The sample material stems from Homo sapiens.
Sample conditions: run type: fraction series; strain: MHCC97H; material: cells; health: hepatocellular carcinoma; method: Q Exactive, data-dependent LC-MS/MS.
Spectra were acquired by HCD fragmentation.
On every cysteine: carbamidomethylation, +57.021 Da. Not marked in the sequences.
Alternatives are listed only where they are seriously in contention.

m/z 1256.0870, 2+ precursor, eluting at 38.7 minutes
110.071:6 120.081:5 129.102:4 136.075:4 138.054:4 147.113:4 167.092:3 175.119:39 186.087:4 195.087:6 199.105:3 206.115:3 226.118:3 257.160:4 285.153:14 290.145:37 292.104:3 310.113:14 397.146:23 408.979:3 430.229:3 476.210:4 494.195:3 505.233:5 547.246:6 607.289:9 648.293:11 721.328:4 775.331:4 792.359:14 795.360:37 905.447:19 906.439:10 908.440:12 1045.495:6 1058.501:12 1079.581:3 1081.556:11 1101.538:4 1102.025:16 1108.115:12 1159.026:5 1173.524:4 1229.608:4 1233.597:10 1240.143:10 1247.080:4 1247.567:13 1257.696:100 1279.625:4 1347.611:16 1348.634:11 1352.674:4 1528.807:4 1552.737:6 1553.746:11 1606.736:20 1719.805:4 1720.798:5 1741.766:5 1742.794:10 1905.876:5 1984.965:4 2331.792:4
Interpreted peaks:
* 175.119 = y1
* 290.145 = y2
* 476.210 = y4
* 547.246 = y5
* 648.293 = y6
* 795.360 = y7
* 908.440 = y8
* 1045.495 = y9
* 1233.597 = y11
* 1347.611 = y12
* 1606.736 = y14
* 1719.805 = y15
* 1101.538 = y20^2
* 1159.026 = y21^2
* 195.087 = b2
* 310.113 = b3
* 397.146 = b4
* 494.195 = b5
* 607.289 = b6
* 721.328 = b7
* 792.359 = b8
* 905.447 = b9
* 292.104 = b3-H2O
* 775.331 = b8-NH3
* 167.092 = a2
* 1247.080 = precursor-H2O^2
* 1247.567 = precursor-NH3^2
* 186.087 = internal-NA
* 110.071 = imm. H
* 120.081 = imm. F
* 1720.798 = y15+i
Likeliest peptide: GHDSPINAICVNSTHIFTAADDR [high, 99%]
Theoretical neutral mass: 2510.1608 Da
Precursor error: -0.6 ppm
Intensity explained: 53%
From protein: Kinesin-like protein KIF21A (KIF21A, Q7Z4S6)
Residues: 1624-1646
Species: Homo sapiens
Precursor neutral mass: 2510.159 Da